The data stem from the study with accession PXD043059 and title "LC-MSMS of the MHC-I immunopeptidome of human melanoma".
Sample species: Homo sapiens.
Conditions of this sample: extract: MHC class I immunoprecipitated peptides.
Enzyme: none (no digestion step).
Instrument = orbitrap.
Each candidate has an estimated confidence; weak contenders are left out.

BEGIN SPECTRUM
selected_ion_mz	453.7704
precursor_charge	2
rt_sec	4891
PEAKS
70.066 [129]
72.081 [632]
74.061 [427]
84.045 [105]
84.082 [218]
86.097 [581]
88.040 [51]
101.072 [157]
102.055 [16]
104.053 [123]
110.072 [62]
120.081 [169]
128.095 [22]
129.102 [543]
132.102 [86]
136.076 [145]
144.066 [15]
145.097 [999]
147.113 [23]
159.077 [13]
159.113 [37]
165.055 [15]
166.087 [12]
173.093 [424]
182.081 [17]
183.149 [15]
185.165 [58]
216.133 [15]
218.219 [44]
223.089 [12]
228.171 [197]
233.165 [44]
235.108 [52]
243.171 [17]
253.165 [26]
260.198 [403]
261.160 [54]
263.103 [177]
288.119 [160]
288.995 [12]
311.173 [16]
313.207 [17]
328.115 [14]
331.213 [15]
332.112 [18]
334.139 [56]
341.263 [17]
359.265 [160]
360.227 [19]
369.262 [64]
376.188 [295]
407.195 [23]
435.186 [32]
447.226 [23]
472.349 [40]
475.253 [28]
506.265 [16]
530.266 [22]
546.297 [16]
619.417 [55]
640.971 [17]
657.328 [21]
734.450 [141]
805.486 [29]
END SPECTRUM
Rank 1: TADFIVKI (confident)
Modified residues: none | Chemical formula: C43H71N9O12 | Calculated mass: 905.5222 Da | Precursor mass error: +4.4 ppm | Explained intensity: 75% | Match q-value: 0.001 | From protein: ADAMTS-like protein 1 (ADAMTSL1, Q8N6G6) | Residues: 272-279 | Protein's organism: Homo sapiens | Observed mass: 905.526 Da
Labelled peaks: 132.102 -> y1 +I; 260.198 -> y2 +K; 359.265 -> y3 +V; 472.349 -> y4 +I; 619.417 -> y5 +F; 734.450 -> y6 +D; 805.486 -> y7 +A; 173.093 -> b2 +TA; 288.119 -> b3 +D; 435.186 -> b4 +F; 243.171 -> y2-NH3; 530.266 -> b5-H2O; 74.061 -> a1; 145.097 -> a2; 407.195 -> a4; 228.171 -> int. VK; 233.165 -> int. FI-CO; 235.108 -> int. DF-CO; 261.160 -> int. FI; 263.103 -> int. DF; 334.139 -> int. ADF; 360.227 -> int. FIV; 376.188 -> int. DFI; 447.226 -> int. ADFI; 475.253 -> int. DFIV; 72.081 -> imm(V); 84.082 -> imm(K-NH3); 86.097 -> imm(L/I); 88.040 -> imm(D); 120.081 -> imm(F)